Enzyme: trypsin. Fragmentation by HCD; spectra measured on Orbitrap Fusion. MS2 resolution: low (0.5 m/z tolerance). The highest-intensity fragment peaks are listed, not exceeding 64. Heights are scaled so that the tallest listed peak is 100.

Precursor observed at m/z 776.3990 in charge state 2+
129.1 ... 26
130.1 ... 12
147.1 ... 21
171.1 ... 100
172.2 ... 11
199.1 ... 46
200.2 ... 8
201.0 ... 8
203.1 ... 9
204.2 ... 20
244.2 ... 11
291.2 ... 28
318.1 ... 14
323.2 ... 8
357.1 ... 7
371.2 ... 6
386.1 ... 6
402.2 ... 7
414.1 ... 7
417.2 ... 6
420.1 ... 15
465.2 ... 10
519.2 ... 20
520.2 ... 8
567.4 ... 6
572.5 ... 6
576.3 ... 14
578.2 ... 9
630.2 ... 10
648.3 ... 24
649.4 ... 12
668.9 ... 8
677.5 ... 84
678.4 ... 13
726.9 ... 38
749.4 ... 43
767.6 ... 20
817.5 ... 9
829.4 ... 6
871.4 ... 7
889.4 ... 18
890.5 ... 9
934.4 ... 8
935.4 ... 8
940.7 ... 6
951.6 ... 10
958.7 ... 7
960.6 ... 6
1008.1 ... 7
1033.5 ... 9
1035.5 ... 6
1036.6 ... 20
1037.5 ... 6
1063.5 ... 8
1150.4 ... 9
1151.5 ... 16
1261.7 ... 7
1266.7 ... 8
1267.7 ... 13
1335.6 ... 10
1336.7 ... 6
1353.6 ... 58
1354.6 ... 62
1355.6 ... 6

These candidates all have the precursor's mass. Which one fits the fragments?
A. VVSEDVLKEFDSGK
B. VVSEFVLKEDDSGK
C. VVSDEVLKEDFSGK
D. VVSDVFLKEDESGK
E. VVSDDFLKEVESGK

Pick E, VVSDDFLKEVESGK.

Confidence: high
Fragment assignments: y1-H2O at 129.1, y1 at 147.1, a2 at 171.1, b2 at 199.1, y2 at 204.2, y3 at 291.2, y4-H2O at 402.2, y4 at 420.1, y5 at 519.2, y5 iso1 at 520.2, y10²⁺ at 576.3, y6-H2O at 630.2, y6 at 648.3, y6 iso1 at 649.4, y12²⁺ at 677.5, y13²⁺ at 726.9, parent-H2O²⁺ at 767.6, y8-H2O at 871.4, y8 at 889.4, y8 iso1 at 890.5, b9 at 1033.5, y9 at 1036.6, y9 iso1 at 1037.5, y10 at 1151.5, b11 at 1261.7, y11 at 1266.7, y12-H2O at 1335.6, y12 at 1353.6